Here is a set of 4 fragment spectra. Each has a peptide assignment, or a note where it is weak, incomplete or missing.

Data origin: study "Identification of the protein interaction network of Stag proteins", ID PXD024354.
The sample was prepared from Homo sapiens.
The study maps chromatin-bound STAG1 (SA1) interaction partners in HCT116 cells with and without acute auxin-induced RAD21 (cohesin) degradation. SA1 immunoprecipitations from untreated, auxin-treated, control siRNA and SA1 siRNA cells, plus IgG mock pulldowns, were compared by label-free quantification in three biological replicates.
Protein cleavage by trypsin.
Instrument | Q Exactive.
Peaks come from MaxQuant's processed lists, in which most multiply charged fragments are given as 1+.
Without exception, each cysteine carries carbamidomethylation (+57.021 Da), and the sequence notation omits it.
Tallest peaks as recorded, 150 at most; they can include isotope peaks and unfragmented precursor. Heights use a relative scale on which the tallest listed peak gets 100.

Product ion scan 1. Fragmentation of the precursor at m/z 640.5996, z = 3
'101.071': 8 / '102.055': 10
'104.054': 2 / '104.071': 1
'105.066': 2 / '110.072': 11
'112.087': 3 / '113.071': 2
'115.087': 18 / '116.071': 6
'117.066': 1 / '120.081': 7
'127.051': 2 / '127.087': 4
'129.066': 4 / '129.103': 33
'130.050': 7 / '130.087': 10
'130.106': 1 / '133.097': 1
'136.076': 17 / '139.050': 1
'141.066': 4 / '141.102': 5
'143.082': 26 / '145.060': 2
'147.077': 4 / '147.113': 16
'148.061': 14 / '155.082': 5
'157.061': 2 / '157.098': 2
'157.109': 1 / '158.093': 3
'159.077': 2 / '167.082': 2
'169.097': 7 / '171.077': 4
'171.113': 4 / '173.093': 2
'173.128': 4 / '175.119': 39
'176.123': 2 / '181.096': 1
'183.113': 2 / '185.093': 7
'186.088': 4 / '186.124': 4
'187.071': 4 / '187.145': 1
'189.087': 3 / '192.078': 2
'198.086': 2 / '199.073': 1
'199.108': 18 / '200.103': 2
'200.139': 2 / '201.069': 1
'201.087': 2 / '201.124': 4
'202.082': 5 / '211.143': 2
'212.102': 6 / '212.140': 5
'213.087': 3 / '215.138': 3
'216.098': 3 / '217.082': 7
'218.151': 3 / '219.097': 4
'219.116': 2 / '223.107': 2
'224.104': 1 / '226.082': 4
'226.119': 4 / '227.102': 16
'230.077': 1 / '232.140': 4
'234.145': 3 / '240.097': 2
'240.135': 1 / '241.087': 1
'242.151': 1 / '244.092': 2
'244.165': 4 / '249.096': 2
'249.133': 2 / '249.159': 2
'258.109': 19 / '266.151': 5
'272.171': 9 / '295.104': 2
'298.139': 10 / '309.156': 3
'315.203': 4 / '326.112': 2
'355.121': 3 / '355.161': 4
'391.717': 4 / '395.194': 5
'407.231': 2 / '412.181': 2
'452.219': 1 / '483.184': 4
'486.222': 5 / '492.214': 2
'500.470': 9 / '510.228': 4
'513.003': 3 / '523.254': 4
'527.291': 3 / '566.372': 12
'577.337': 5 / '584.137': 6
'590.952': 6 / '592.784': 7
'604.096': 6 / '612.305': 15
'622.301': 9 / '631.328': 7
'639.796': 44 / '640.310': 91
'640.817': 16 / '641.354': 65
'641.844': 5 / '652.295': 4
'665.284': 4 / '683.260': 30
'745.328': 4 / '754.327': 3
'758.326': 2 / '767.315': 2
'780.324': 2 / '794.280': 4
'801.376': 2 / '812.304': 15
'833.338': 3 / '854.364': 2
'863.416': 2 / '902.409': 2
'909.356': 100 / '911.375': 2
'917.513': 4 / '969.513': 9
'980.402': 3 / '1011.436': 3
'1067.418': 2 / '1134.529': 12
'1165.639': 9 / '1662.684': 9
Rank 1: no peptide assigned

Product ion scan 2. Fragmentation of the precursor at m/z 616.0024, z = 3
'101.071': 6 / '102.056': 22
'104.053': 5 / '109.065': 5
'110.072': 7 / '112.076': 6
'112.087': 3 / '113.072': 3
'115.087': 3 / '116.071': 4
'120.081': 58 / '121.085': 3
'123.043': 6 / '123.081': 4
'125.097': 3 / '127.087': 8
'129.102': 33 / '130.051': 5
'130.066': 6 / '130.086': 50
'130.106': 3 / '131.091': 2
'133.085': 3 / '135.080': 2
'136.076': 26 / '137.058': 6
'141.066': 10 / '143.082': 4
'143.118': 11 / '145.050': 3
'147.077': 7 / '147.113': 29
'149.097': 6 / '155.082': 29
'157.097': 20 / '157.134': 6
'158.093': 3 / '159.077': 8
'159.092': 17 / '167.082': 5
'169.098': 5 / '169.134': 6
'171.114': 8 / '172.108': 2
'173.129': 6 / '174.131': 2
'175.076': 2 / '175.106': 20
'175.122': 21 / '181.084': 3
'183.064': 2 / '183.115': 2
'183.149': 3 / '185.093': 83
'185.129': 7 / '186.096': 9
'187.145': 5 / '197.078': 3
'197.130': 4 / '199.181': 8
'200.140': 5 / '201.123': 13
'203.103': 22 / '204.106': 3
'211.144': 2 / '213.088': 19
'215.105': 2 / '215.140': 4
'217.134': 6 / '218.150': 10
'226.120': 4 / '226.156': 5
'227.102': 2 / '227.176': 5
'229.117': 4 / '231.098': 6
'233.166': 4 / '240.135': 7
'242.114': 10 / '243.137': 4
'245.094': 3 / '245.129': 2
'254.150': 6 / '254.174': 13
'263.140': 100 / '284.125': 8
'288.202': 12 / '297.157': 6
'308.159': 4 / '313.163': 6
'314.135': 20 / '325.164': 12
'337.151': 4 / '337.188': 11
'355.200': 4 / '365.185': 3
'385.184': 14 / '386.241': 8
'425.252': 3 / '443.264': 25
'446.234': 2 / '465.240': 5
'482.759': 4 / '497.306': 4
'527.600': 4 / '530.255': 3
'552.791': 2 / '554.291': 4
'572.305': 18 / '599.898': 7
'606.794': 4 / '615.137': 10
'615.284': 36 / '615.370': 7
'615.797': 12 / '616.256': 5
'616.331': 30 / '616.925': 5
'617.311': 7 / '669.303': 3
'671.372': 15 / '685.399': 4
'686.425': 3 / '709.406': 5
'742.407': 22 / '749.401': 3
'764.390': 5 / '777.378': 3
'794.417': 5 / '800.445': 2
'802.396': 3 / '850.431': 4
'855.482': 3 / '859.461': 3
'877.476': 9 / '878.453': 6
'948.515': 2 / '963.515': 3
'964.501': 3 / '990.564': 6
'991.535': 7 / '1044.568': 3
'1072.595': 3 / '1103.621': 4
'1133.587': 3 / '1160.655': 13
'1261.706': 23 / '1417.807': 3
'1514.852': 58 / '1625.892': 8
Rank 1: unassigned

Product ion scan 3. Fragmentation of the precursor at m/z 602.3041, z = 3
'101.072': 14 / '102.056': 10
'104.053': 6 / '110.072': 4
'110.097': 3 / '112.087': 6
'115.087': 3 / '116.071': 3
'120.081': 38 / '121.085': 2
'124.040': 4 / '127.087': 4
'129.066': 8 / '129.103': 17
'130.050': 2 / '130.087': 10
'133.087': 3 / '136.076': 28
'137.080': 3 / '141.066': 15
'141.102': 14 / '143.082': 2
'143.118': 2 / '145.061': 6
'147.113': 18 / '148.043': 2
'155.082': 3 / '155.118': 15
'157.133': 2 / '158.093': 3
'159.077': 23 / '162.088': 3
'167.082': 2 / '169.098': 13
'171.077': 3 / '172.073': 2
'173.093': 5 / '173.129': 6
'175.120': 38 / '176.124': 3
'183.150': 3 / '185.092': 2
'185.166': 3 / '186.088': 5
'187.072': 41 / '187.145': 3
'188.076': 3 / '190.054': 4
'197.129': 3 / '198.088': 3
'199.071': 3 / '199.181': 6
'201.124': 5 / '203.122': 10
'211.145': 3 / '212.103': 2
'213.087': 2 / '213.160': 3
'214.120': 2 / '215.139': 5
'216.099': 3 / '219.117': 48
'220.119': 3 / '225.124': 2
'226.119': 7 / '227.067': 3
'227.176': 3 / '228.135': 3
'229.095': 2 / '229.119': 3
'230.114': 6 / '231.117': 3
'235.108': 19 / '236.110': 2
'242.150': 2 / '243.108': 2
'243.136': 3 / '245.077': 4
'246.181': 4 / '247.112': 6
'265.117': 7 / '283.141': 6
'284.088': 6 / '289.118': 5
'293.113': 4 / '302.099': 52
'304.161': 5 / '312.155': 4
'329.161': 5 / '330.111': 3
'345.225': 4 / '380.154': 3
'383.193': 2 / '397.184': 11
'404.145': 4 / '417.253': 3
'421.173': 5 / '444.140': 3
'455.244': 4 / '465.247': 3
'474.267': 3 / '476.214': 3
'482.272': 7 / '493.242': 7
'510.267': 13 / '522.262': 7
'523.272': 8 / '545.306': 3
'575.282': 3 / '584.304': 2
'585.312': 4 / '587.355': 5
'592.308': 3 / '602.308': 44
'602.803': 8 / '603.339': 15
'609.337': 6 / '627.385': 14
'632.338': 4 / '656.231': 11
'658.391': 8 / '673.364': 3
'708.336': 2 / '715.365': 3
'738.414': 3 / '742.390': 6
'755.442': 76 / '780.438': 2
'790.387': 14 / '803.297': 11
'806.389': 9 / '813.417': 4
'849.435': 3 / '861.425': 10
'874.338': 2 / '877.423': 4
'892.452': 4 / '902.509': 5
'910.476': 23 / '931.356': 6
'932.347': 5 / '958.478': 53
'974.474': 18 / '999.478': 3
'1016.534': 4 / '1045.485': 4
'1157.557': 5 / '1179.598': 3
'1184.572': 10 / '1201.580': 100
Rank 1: LSMERMVPAGMGAGLER (prob. 0.70); something unlisted (prob. 0.30)
Fragment annotation:
- 958.478: y10+
- 175.120: y1+
- 790.387: y8+
- 861.425: y9+
- 102.056: immonium E
- 104.053: immonium M
- 112.087: immonium R-NH3
- 173.129: a2+
- 304.161: y2+
- 201.124: b2+
- 158.093: y1-NH3+
- 474.267: y4+
- 176.124: y1+ iso1
- 545.306: y5+

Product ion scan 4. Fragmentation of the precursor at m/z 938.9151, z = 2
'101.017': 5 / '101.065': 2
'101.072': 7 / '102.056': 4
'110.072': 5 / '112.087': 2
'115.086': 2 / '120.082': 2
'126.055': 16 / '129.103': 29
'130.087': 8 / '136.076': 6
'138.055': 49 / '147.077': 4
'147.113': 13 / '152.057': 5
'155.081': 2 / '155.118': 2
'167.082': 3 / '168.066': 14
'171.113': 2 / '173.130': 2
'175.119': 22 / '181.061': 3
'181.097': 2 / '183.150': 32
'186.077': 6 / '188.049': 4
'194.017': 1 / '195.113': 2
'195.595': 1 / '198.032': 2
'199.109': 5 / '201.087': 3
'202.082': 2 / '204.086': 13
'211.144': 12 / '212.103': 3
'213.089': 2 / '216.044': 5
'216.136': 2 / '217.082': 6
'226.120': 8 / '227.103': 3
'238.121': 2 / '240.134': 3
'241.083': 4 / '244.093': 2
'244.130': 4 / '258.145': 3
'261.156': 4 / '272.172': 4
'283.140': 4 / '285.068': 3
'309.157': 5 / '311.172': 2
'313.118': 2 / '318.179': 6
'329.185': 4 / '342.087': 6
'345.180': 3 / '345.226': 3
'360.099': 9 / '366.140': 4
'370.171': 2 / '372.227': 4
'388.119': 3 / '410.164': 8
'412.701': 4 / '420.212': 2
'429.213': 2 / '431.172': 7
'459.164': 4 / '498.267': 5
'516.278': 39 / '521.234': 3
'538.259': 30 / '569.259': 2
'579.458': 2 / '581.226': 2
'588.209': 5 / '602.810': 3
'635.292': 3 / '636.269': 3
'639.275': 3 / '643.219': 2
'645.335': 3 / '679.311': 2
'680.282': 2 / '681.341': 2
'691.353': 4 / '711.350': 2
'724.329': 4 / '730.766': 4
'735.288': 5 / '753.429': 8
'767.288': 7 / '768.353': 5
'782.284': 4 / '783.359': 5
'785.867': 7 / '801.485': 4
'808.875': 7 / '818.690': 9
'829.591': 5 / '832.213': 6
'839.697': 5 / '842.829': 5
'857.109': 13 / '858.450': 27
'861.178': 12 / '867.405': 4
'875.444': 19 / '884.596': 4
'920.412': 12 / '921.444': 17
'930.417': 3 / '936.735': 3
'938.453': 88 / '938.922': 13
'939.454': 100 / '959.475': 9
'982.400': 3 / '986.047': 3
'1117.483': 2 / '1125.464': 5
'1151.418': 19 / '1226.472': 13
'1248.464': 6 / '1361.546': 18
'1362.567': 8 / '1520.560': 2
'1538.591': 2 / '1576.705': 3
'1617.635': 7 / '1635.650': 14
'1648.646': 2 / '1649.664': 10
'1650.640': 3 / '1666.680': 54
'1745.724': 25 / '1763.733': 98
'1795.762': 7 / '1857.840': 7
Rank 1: LPPNTNDEVDEDPTGNK and a sodium ion in place of a proton (+21.982 Da), position not fixed by the fragments (prob. 0.40); something unlisted (prob. 0.60)
Fragment annotation:
- 1763.733: y16+
- 1666.680: y15+
- 516.278: y5+
- 183.150: a2+
- 129.103: y1-H2O+
- 1745.724: y16-H2O+
- 1361.546: b12+
- 147.113: y1+
- 211.144: b2+
- 1649.664: y15-NH3+
- 130.087: y1-NH3+
- 318.179: y3+
- 498.267: y5-H2O+
- 1125.464: y10+
- 309.157: internal PPN
- 261.156: y2+
- 102.056: immonium E
- 244.130: y2-NH3+
- 639.275: internal PPNTND
- 1117.483: b10+
- 370.171: internal PTGN